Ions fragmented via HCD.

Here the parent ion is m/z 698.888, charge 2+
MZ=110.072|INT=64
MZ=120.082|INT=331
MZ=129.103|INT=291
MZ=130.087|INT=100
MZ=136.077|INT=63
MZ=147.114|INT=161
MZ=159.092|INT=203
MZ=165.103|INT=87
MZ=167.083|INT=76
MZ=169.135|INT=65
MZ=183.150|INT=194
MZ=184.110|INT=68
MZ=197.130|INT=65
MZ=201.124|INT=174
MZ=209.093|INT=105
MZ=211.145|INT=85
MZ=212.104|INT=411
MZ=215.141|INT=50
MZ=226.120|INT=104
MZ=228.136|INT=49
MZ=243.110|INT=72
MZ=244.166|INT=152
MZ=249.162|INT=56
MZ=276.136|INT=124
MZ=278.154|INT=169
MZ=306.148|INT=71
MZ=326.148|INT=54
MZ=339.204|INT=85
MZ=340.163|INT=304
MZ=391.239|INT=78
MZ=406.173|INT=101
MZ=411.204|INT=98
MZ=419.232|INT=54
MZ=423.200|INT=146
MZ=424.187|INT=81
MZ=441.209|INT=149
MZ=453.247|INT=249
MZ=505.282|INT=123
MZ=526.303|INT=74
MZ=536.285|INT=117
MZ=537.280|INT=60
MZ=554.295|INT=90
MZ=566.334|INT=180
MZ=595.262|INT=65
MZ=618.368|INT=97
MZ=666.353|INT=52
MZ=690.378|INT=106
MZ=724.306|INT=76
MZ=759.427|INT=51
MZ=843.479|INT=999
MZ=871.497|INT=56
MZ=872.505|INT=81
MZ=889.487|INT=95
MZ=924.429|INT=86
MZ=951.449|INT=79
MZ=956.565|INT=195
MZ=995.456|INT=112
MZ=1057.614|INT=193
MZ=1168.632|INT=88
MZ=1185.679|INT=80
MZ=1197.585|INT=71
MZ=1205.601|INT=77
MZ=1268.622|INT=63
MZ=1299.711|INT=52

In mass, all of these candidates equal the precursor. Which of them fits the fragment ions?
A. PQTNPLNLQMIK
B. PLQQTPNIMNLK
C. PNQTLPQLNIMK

C (PNQTLPQLNIMK). A count of matched b and y ions gives 6 for A, 6 for B and 14 for C.

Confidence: very strong, 99%
Fragment matches:
m/z 147.114: y1
m/z 278.154: y2
m/z 391.239: y3
m/z 505.282: y4
m/z 618.368: y5
m/z 843.479: y7
m/z 956.565: y8
m/z 1057.614: y9
m/z 1185.679: y10
m/z 1299.711: y11
m/z 212.104: b2
m/z 340.163: b3
m/z 441.209: b4
m/z 554.295: b5
m/z 129.103: y1-18
m/z 130.087: y1-17
m/z 423.200: b4-18
m/z 424.187: b4-17
m/z 536.285: b5-18
m/z 184.110: a2
m/z 526.303: a5
m/z 690.378: prec-17(2+)
m/z 183.150: internal-LP-28
m/z 197.130: internal-TL-18
m/z 211.145: internal-LP
m/z 215.141: internal-TL
m/z 226.120: internal-PQ
m/z 228.136: internal-LN
m/z 243.110: internal-NQ
m/z 339.204: internal-LPQ
m/z 453.247: internal-PQLN
m/z 566.334: internal-PQLNI